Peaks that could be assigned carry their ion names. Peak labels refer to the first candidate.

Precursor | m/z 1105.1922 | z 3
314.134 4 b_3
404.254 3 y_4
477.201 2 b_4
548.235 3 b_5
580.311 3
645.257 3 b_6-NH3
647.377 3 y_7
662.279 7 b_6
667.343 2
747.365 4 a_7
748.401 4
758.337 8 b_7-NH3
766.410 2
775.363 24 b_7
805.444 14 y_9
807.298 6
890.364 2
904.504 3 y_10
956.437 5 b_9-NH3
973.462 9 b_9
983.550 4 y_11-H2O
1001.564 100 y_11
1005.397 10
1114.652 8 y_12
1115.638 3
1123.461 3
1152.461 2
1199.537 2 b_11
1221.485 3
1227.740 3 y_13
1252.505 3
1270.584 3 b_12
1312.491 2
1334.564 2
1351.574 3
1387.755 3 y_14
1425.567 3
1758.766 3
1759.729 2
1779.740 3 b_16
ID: PTDYANLPTPEAC[+57.0215]YADFC[+57.0215]LIPVGTGSVSVAK (99%)
Modifications: carbamidomethylation on C13 and carbamidomethylation on C18; Calculated monoisotopic mass: 3312.5683 Da; Mass error: -4.1 ppm; Matched intensity: 79%; Backbone bonds with an ion: 17 of 30; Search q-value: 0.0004; From protein: Thiamine-binding protein domain-containing protein (BJF96_g9127, A0A2J8EE27); Position in protein: 2-32

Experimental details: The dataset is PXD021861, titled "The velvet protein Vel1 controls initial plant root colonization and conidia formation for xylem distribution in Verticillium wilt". The sample was prepared from Verticillium dahliae JR2. Experimental condition: strain: JR2; material: mycelium; medium: potato dextrose medium; time: 72 h growth; extract: GFP-Trap affinity pull-down. The proteins had been digested by trypsin. Measured on Q Exactive HF. Peaks come from MaxQuant's processed lists, in which most multiply charged fragments are given as 1+.